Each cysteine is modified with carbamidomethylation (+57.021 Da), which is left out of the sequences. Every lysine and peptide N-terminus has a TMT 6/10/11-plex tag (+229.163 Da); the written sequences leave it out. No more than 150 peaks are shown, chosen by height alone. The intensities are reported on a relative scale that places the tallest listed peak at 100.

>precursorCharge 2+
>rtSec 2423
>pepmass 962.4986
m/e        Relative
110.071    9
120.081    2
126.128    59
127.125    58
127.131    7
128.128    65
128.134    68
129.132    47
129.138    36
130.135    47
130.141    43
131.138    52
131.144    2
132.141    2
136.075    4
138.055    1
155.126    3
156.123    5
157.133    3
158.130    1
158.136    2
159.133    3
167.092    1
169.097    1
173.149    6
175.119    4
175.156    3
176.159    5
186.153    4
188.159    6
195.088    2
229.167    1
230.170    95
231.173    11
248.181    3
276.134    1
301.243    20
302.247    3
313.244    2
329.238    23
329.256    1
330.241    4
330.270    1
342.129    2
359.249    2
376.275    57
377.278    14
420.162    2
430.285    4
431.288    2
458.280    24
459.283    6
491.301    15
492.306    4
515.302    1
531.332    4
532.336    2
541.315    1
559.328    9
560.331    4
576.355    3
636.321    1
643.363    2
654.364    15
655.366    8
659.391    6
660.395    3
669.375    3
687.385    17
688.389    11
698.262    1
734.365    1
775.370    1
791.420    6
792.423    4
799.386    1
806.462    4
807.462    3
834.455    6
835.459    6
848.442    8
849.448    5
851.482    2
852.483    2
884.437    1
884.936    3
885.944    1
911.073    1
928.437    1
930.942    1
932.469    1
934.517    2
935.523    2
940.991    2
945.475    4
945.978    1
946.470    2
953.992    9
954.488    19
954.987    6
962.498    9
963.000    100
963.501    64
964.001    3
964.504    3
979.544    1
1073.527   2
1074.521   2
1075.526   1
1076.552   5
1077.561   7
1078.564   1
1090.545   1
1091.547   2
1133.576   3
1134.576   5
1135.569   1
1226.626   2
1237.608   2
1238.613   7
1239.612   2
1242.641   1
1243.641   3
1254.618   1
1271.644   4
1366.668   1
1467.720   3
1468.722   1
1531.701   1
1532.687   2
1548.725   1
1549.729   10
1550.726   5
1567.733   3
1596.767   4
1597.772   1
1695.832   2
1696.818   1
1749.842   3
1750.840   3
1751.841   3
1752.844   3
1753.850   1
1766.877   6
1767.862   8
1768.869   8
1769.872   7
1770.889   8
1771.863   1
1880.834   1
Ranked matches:
#1 VETQFQNGHYDK - secure
Mods: only the fixed ones; Molecular formula: C80[13C]8H132N20[15N]2O26; Intensity explained: 72%; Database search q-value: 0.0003; Protein's organism: Mus musculus; Stretches of unproven order: Q6-N7
Fragment assignments: H immonium at 110.071, F immonium at 120.081, tag reporter at 126.128, tag reporter at 127.125, tag reporter at 127.131, tag reporter at 128.128, tag reporter at 128.134, tag reporter at 129.132, tag reporter at 129.138, tag reporter at 130.135, tag reporter at 130.141, tag reporter at 131.138, tag reporter at 131.144, tag reporter isotope at 132.141, Y immonium at 136.075, internal GH-CO at 167.092, internal GH at 195.088, cleaved tag at 230.170, cleaved tag isotope at 231.173, internal QF at 276.134, a(1) at 301.243, a(1) isotope at 302.247, b(1) at 329.238, b(1) isotope at 330.241, y(1)-NH3 at 359.249, y(1) at 376.275, y(1) isotope at 377.278, a(2) at 430.285, a(2) isotope at 431.288, b(2) at 458.280, b(2) isotope at 459.283, y(2) at 491.301, y(2) isotope at 492.306, a(3) at 531.332, a(3) isotope at 532.336, b(3)-H2O at 541.315, b(3) at 559.328, b(3) isotope at 560.331, y(3) at 654.364, y(3) isotope at 655.366, a(4) at 659.391, a(4) isotope at 660.395, b(4)-H2O at 669.375, b(4) at 687.385, b(4) isotope at 688.389, y(4) at 791.420, y(4) isotope at 792.423, a(5) at 806.462, a(5) isotope at 807.462, b(5) at 834.455, b(5) isotope at 835.459, y(5) at 848.442, y(5) isotope at 849.448, prec-NH3 2+ at 953.992, prec-NH3 2+ isotope at 954.488, prec-NH3 2+ 2nd isotope at 954.987, prec 2+ at 962.498, y(7)-NH3 at 1073.527, y(7)-NH3 isotope at 1074.521, y(7)-NH3 2nd isotope at 1075.526, b(7) at 1076.552, y(7) at 1090.545, b(8) at 1133.576, y(8) at 1237.608, b(11)-NH3 at 1531.701, b(11) at 1548.725

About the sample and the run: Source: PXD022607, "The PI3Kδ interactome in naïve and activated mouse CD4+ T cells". The material is from Mus musculus. Protease: trypsin. How were the spectra acquired? On Q Exactive Plus, using HCD.